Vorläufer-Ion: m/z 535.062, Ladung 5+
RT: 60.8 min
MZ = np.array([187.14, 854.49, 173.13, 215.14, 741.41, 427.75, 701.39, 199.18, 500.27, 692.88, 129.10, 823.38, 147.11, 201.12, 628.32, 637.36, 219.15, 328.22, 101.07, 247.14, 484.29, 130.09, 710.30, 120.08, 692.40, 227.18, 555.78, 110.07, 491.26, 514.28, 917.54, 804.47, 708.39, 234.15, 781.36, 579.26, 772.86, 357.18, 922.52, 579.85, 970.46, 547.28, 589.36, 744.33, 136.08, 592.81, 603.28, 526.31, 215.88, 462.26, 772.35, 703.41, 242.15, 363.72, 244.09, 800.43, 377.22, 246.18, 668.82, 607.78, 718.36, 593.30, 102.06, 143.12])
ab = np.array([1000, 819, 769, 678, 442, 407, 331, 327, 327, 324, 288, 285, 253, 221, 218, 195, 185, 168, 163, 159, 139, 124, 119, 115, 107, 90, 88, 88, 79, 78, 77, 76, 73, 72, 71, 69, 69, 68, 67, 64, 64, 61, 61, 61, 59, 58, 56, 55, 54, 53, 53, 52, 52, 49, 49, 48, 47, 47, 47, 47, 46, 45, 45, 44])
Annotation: 147.11: y1; 589.36: y5; 363.72: y6(2+); 500.27: y9(2+); 592.81: y11(2+); 227.18: b2; 744.33: b12(2+); 772.86: b13(2+); 129.10: y1-18; 130.09: y1-17; 491.26: y9-18(2+); 555.78: y10-17(2+); 484.29: b4-18; 199.18: a2; 101.07: imm(Q); 102.06: imm(E); 110.07: imm(H); 120.08: imm(F)
Match: LIQFHFHW(diox)GSSDGQGSEHTVNKK (doubtful, 35%)
Observed mass: 2670.274 Da

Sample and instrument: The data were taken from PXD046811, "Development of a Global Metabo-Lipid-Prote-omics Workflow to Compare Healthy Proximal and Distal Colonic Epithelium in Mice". The sample was prepared from Mus musculus. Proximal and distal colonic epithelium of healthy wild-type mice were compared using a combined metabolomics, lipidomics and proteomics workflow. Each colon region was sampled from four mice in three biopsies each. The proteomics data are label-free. The sample: genotype: wild type; health: healthy. The proteins had been digested by trypsin. Mass spectrometer Q Exactive HF-X, fragmentation HCD.